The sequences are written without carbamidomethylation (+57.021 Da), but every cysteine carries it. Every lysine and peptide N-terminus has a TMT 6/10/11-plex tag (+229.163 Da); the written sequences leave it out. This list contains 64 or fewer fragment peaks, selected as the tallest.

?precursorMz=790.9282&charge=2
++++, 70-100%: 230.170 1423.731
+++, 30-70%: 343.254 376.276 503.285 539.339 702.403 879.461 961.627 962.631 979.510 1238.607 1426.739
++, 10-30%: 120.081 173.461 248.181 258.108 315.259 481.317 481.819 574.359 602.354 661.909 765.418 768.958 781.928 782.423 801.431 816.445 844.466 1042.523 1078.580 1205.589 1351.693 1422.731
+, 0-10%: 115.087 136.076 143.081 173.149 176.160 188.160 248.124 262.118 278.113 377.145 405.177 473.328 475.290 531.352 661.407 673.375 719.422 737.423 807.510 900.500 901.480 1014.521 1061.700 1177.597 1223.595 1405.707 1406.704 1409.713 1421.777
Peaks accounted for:
376.276  y1
539.339  y2
702.403  y3
816.445  y4
979.510  y5
1078.580  y6
1238.607  y7
343.254  b1
503.285  b2
602.354  b3
765.418  b4
879.461  b5
1042.523  b6
1205.589  b7
315.259  a1
475.290  a2
574.359  a3
737.423  a4
1177.597  a7
781.928  p-H2O²⁺
782.423  p-NH3²⁺
278.113  internal YN
136.076  Y immonium
230.170  cleaved tag
Possible sequences:
  LCVYNYYK - 0.99
Modifications: only the fixed ones | Formula: C69[13C]8H115N13[15N]2O18S | Theoretical neutral mass: 1579.8474 Da | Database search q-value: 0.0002 | Taxon: Homo sapiens | Precursor neutral mass: 1579.842 Da | Order not shown by the fragments: none

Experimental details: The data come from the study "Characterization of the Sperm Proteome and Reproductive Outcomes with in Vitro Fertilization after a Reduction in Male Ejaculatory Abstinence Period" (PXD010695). The sample under study is from Homo sapiens. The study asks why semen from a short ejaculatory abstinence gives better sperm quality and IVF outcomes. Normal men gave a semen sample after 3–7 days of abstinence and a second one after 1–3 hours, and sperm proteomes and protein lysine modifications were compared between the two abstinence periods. Recorded for this sample: material: sperm from semen; clinical group: normal. For digestion, trypsin was used. Run on Orbitrap Fusion, fragmented with HCD.